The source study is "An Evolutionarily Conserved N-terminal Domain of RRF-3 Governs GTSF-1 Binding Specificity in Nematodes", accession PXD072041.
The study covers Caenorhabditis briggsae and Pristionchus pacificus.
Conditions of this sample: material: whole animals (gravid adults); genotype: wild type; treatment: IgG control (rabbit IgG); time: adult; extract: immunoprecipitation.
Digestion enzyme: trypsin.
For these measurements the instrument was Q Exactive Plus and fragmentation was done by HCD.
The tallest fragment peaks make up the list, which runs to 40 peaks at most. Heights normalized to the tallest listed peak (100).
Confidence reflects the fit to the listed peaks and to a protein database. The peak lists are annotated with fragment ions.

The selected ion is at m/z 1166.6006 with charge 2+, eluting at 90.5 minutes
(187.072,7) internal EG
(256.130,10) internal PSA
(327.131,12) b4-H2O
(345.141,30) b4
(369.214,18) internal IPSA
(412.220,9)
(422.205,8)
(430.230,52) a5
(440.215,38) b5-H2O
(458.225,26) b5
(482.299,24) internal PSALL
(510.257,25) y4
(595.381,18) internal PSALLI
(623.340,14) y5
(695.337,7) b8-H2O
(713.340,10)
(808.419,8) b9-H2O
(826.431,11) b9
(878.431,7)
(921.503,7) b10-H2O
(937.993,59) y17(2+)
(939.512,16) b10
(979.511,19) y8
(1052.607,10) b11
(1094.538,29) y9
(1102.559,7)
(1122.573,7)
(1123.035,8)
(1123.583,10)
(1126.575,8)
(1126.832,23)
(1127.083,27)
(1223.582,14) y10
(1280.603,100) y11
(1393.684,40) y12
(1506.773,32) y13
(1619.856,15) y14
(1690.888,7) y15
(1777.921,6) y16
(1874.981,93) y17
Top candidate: GTEGIPSALLIGEN[+0.9840]NLEISFEK
Assignment confidence: probable
Runners-up: none
Mass error: +0.9 ppm; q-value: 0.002